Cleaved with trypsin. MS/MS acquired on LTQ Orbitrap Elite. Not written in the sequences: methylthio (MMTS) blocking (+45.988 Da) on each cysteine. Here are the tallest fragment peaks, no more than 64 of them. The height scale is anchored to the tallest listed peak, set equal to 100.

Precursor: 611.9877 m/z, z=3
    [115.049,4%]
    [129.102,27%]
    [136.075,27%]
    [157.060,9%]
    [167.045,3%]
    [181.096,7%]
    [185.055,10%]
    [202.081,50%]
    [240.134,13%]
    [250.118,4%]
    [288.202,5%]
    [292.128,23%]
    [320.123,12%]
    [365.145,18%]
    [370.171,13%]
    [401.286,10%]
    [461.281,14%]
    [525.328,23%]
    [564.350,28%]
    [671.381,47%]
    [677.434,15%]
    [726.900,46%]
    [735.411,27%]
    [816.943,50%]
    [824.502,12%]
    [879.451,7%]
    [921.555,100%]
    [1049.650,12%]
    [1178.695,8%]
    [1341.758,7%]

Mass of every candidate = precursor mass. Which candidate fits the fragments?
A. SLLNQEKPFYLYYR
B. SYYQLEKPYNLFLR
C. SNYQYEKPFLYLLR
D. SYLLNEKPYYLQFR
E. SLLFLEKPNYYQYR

SNYQYEKPFLYLLR, option C. How many b and y ions match? 0 for A, 1 for B, 16 for C, 0 for D and 1 for E.

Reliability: secure
Ion assignments: 288.202 -> y2; 401.286 -> y3; 564.350 -> y4; 677.434 -> y5; 824.502 -> y6; 921.555 -> y7; 461.281 -> y7++; 1049.650 -> y8; 525.328 -> y8++; 1178.695 -> y9; 1341.758 -> y10; 671.381 -> y10++; 735.411 -> y11++; 816.943 -> y12++; 202.081 -> b2; 365.145 -> b3; 726.900 -> y11-NH3++; 185.055 -> b2-NH3; 292.128 -> YQ internal; 136.075 -> imm Y